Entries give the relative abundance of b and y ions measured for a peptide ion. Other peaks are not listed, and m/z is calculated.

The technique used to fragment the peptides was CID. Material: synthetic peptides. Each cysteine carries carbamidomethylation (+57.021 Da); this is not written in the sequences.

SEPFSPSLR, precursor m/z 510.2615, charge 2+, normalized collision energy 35
#1 175.119  1 y_1
#2 217.082  4 b_2
#3 288.203  1 y_2
#4 314.135  1 b_3
#5 375.235  1 y_3
#6 402.224  100 y_7²⁺
#7 461.203  1 b_4
#8 466.745  1 y_8²⁺
#9 472.288  2 y_4
#10 548.235  1 b_5
#11 559.320  1 y_5
#12 645.288  1 b_6
#13 706.388  1 y_6
#14 803.441  12 y_7
#15 845.404  1 b_8

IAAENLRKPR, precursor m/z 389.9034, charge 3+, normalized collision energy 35
#1 175.119  1 y_1
#2 185.128  7 b_2
#3 200.637  1 y_3²⁺
#4 256.166  1 b_3
#5 272.172  1 y_2
#6 278.688  1 y_4²⁺
#7 335.230  1 y_5²⁺
#8 384.722  1 b_7²⁺
#9 385.208  1 b_4
#10 392.251  1 y_6²⁺
#11 400.267  1 y_3
#12 456.772  3 y_7²⁺
#13 492.291  100 y_8²⁺
#14 497.296  1 b_9²⁺
#15 499.251  1 b_5
#16 527.809  64 y_9²⁺
#17 556.368  1 y_4
#18 612.335  1 b_6
#19 783.495  1 y_6

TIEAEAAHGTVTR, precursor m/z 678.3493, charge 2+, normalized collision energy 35
#1 215.139  7 b_2
#2 276.167  5 y_2
#3 335.685  4 y_6²⁺
#4 344.182  9 b_3
#5 371.204  2 y_7²⁺
#6 375.235  6 y_3
#7 406.722  6 y_8²⁺
#8 412.201  1 b_8²⁺
#9 415.219  7 b_4
#10 471.244  7 y_9²⁺
#11 476.283  12 y_4
#12 491.235  1 b_10²⁺
#13 506.762  41 y_10²⁺
#14 533.304  87 y_5
#15 544.261  4 b_5
#16 571.283  100 y_11²⁺
#17 591.293  2 b_12²⁺
#18 615.298  6 b_6
#19 627.826  7 y_12²⁺
#20 670.363  95 y_6
#21 686.336  3 b_7
#22 741.400  72 y_7
#23 812.437  75 y_8
#24 823.394  32 b_8
#25 880.416  8 b_9
#26 941.480  40 y_9
#27 981.464  5 b_10
#28 1012.517  35 y_10
#29 1080.532  5 b_11
#30 1141.560  41 y_11
#31 1181.580  3 b_12
#32 1254.644  1 y_12

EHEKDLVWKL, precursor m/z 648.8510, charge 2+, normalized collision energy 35
#1 260.197  22 y_2
#2 267.109  12 b_2
#3 320.140  1 b_5²⁺
#4 387.231  3 y_6²⁺
#5 396.151  14 b_3
#6 426.217  1 b_7²⁺
#7 446.276  40 y_3
#8 451.279  1 y_7²⁺
#9 515.800  8 y_8²⁺
#10 519.256  21 b_8²⁺
#11 524.246  5 b_4
#12 545.345  12 y_4
#13 583.304  100 b_9²⁺
#14 584.330  47 y_9²⁺
#15 658.429  15 y_5
#16 752.357  8 b_6
#17 773.456  9 y_6
#18 851.426  25 b_7
#19 901.551  15 y_7
#20 1030.593  20 y_8
#21 1037.505  36 b_8

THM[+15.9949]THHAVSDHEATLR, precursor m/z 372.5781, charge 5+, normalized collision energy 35
#1 120.061  1 b_2²⁺
#2 144.605  1 y_2²⁺
#3 175.119  49 y_1
#4 193.578  1 b_3²⁺
#5 195.129  15 y_3²⁺
#6 230.648  7 y_4²⁺
#7 239.114  16 b_2
#8 242.801  1 y_6³⁺
#9 244.102  1 b_4²⁺
#10 254.443  7 b_6³⁺
#11 278.122  12 b_7³⁺
#12 281.144  60 y_7³⁺
#13 288.203  70 y_2
#14 295.169  7 y_5²⁺
#15 310.154  15 y_8³⁺
#16 340.156  21 b_9³⁺
#17 363.698  40 y_6²⁺
#18 378.498  6 b_10³⁺
#19 381.161  80 b_6²⁺
#20 386.149  15 b_3
#21 389.251  100 y_3
#22 412.542  21 y_11³⁺
#23 421.212  21 y_7²⁺
#24 458.229  61 y_12³⁺
#25 460.288  93 y_4
#26 467.198  83 b_12³⁺
#27 487.197  3 b_4
#28 490.877  37 b_13³⁺
#29 491.911  8 y_13³⁺
#30 509.730  2 b_9²⁺
#31 514.262  23 y_9²⁺
#32 524.560  15 b_14³⁺
#33 540.923  7 y_14³⁺
#34 549.781  13 y_10²⁺
#35 562.255  1 b_15³⁺
#36 567.243  51 b_10²⁺
#37 586.609  1 y_15³⁺
#38 589.330  27 y_5
#39 618.310  2 y_11²⁺
#40 624.256  13 b_5
#41 635.773  8 b_11²⁺
#42 700.294  1 b_12²⁺
#43 726.389  2 y_6
#44 737.363  1 y_13²⁺
#45 761.315  1 b_6
#46 786.336  1 b_14²⁺
#47 832.352  1 b_7
#48 841.416  1 y_7
#49 928.448  1 y_8

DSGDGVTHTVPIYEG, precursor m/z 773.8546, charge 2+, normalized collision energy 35
#1 260.088  1 b_3
#2 368.145  11 y_3
#3 375.115  1 b_4
#4 385.159  1 b_8²⁺
#5 432.136  1 b_5
#6 458.232  1 y_8²⁺
#7 481.229  1 y_4
#8 485.217  1 b_10²⁺
#9 531.205  1 b_6
#10 558.290  1 y_10²⁺
#11 578.282  79 y_5
#12 590.286  2 b_12²⁺
#13 632.252  1 b_7
#14 671.817  13 b_13²⁺
#15 677.350  2 y_6
#16 716.341  1 y_14²⁺
#17 736.339  55 b_14²⁺
#18 778.398  1 y_7
#19 870.359  1 b_9
#20 915.457  1 y_8
#21 969.427  100 b_10
#22 1016.505  3 y_9
#23 1066.480  1 b_11
#24 1115.573  1 y_10
#25 1172.595  1 y_11
#26 1179.564  26 b_12
#27 1287.622  1 y_12
#28 1342.627  11 b_13
#29 1344.643  1 y_13

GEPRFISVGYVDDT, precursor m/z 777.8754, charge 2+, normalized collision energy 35
#1 235.092  1 y_2
#2 284.124  1 b_3
#3 350.119  4 y_3
#4 394.208  1 b_7²⁺
#5 440.225  3 b_4
#6 449.188  10 y_4
#7 472.253  1 b_9²⁺
#8 553.785  7 b_10²⁺
#9 587.294  3 b_5
#10 603.319  16 b_11²⁺
#11 612.251  5 y_5
#12 660.833  17 b_12²⁺
#13 669.273  28 y_6
#14 684.843  100 y_12²⁺
#15 700.378  57 b_6
#16 718.346  52 b_13²⁺
#17 749.365  2 y_13²⁺
#18 768.341  22 y_7
#19 787.410  11 b_7
#20 855.373  36 y_8
#21 886.478  65 b_8
#22 943.500  10 b_9
#23 968.457  3 y_9
#24 1106.563  36 b_10
#25 1115.526  3 y_10
#26 1205.631  29 b_11
#27 1271.627  1 y_11
#28 1320.658  4 b_12
#29 1368.679  4 y_12
#30 1435.685  1 b_13